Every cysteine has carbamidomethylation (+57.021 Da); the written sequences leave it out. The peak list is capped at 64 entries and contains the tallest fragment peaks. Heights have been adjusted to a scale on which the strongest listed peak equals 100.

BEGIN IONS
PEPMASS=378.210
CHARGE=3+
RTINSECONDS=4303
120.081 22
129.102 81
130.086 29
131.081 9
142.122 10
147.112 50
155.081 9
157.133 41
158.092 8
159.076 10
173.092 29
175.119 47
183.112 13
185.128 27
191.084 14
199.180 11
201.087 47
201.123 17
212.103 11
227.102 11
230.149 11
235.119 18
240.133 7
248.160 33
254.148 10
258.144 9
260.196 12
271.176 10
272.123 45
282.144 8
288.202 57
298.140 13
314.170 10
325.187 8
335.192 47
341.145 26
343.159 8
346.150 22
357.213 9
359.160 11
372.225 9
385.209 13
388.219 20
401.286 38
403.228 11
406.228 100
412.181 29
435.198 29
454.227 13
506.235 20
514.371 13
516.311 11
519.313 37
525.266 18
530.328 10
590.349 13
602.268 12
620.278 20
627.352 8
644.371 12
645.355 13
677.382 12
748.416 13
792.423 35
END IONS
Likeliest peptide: AEALASAIASTK (99%)
Modifications: none
Chemical formula: C48H85N13O18
Calculated mass: 1131.6136 Da
Cleavages seen: 10 of 11
Organism: Homo sapiens
Neutral mass: 1131.608 Da
Order taken from the database: A1-E2
Assigned peaks: 406.228: y(4) | 129.102: y(1)-18 | 147.112: y(1) | 335.192: y(3) | 201.087: b(2) | 272.123: b(3) | 519.313: y(5) | 248.160: y(2) | 173.092: a(2) | 130.086: y(1)-17 | 388.219: y(4)-18 | 525.266: b(6)-18 | 748.416: y(8) | 385.209: b(4) | 590.349: y(6) | 677.382: y(7) | 230.149: y(2)-18 | 314.170: internal EAL | 357.213: a(4)

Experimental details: organism=Homo sapiens. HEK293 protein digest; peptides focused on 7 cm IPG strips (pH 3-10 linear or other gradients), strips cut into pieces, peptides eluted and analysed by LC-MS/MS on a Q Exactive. The sample: run type: fraction series; strain: HEK293; material: cells; dose: 250 µg peptide; fraction: 05. Peptides were generated by digestion with trypsin. Dissociation method: HCD.